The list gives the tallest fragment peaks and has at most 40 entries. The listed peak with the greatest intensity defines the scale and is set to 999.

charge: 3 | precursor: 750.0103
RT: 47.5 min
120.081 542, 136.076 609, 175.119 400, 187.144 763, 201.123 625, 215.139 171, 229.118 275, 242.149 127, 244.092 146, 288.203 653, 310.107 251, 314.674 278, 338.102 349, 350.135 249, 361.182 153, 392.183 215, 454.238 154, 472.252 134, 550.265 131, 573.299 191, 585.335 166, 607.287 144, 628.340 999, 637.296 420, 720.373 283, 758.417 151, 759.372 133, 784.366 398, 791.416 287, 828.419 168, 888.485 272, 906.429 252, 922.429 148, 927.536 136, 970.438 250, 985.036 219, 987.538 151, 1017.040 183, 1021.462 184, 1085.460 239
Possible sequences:
- C(triox)SVIRDSLLQDGEFSM(ox)DLR (85%)
Modifications: trioxidation on C1 and oxidation on M16
Elemental formula: C91H150N26O36S2
Bonds covered: 10 of 18
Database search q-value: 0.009
Protein's organism: Homo sapiens
Peaks accounted for: F immonium (120.081), y1 (175.119), y2 (288.203), a3 (310.107), b3 (338.102), internal IRDS (472.252), y4 (550.265), y5-64 (573.299), b5 (607.287), y5 (637.296), y6 (784.366), y8-64 (906.429), b8 (922.429), y8 (970.438), y9-64 (1021.462), y9 (1085.460)

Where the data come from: The biological source of the sample is Homo sapiens. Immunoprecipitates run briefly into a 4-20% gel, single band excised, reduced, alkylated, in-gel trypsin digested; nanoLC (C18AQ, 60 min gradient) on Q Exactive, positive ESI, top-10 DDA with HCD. The enzyme used for digestion was trypsin. The instrument was Q Exactive, and the fragmentation method was HCD.